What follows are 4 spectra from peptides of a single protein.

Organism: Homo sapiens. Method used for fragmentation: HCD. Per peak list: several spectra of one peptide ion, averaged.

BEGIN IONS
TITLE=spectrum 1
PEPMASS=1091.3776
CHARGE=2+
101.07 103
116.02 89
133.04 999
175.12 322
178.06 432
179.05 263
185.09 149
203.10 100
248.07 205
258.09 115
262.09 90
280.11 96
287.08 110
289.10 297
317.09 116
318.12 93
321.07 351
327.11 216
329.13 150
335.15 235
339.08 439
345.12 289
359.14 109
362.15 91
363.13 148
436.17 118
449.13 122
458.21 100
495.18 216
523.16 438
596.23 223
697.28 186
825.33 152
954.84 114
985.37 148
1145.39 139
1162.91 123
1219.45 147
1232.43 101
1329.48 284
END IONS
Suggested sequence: ESSC(cam)C(cam)RPC(cam)C(cam)C(cam)QTTC(cam)C(cam)R (0.99)
Labelled peaks:
m/z 101.07: imm(Q)
m/z 133.04: imm(C(cam))
m/z 175.12: y1
m/z 318.12: y2-NH3
m/z 335.15: y2
m/z 345.12: internal-TTC(cam)-H2O
m/z 363.13: internal-TTC(cam)
m/z 449.13: internal-C(cam)C(cam)Q
m/z 495.18: y3
m/z 523.16: internal-TTC(cam)C(cam)
m/z 596.23: y4
m/z 697.28: y5
m/z 825.33: y6
m/z 985.37: y7
m/z 1145.39: y8

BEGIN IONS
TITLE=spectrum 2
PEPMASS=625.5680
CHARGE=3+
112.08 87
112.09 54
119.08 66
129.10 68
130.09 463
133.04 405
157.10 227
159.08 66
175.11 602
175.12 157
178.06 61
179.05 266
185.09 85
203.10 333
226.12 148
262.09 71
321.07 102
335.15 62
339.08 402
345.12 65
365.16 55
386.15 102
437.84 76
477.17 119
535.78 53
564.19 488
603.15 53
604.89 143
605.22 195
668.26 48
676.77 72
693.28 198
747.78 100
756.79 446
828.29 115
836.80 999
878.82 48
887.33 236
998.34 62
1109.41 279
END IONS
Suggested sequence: TTC(cam)C(cam)RPSC(cam)C(cam)KPQC(cam)C(cam) (0.99)
Labelled peaks:
m/z 112.09: imm(R-NH3)
m/z 133.04: imm(C(cam))
m/z 175.11: a2
m/z 179.05: y1
m/z 185.09: b2-H2O
m/z 203.10: b2
m/z 226.12: internal-PQ
m/z 262.09: internal-TC(cam)
m/z 321.07: y2-H2O
m/z 339.08: y2
m/z 345.12: b3-H2O
m/z 386.15: internal-PQC(cam)
m/z 477.17: internal-C(cam)C(cam)R
m/z 564.19: y4
m/z 676.77: y10²⁺
m/z 747.78: y11-H2O²⁺
m/z 756.79: y11²⁺
m/z 828.29: y12-NH3²⁺
m/z 836.80: y12²⁺
m/z 878.82: y13-NH3²⁺
m/z 887.33: y13²⁺

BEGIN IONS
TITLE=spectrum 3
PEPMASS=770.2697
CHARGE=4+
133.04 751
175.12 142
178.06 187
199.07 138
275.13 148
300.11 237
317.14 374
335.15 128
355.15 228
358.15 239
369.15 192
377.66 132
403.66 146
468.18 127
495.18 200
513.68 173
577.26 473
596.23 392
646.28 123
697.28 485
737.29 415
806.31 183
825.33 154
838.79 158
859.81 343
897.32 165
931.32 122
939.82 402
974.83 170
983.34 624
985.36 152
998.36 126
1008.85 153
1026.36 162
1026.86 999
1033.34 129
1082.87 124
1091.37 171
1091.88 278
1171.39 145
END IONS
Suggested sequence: C(cam)RPYC(cam)C(cam)ESSC(cam)C(cam)RPC(cam)C(cam)C(cam)QTTC(cam)C(cam)R (0.99)
Labelled peaks:
m/z 133.04: a1
m/z 175.12: y1
m/z 300.11: b2-NH3
m/z 317.14: b2
m/z 335.15: y2
m/z 369.15: b5²⁺
m/z 495.18: y3
m/z 513.68: b7²⁺
m/z 577.26: b4
m/z 596.23: y4
m/z 697.28: y5
m/z 737.29: b5
m/z 825.33: y6
m/z 838.79: b12²⁺
m/z 859.81: y12²⁺
m/z 897.32: b6
m/z 931.32: y13-NH3²⁺
m/z 939.82: y13²⁺
m/z 974.83: y14-NH3²⁺
m/z 983.34: y14²⁺
m/z 985.36: y7
m/z 998.36: a7
m/z 1026.36: b7
m/z 1026.86: y15²⁺
m/z 1082.87: y16-NH3²⁺
m/z 1091.37: y16²⁺
m/z 1091.88: y16²⁺ iso1
m/z 1171.39: y17²⁺

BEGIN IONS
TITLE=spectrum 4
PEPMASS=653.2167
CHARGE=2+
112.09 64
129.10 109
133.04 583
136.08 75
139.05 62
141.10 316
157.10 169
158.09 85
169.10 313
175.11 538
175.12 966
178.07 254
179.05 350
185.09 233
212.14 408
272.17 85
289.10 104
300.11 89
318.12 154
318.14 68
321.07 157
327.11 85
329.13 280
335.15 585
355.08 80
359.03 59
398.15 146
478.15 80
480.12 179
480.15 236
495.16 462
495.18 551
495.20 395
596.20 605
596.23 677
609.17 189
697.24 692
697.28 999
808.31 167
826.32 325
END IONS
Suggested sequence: C(cam)C(cam)C(cam)QTTC(cam)C(cam)R (0.99)
Labelled peaks:
m/z 112.09: imm(R-NH3)
m/z 133.04: a1
m/z 158.09: y1-NH3
m/z 175.12: y1
m/z 289.10: internal-C(cam)Q
m/z 318.12: y2-NH3
m/z 321.07: b2
m/z 335.15: y2
m/z 478.15: y3-NH3
m/z 495.18: y3
m/z 596.23: y4
m/z 697.28: y5
m/z 808.31: y6-NH3

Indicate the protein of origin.
Keratin-associated protein 4-5 (KRTAP4-5, Q9BYR2).

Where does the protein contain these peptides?
TTCCRPSCCKPQCC (33-46), CRPYCCESSCCRPCCCQTTCCR (66-87), ESSCCRPCCCQTTCCR (72-87), CCCQTTCCR (79-87).

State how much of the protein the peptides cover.
36 of its 181 residues (20%).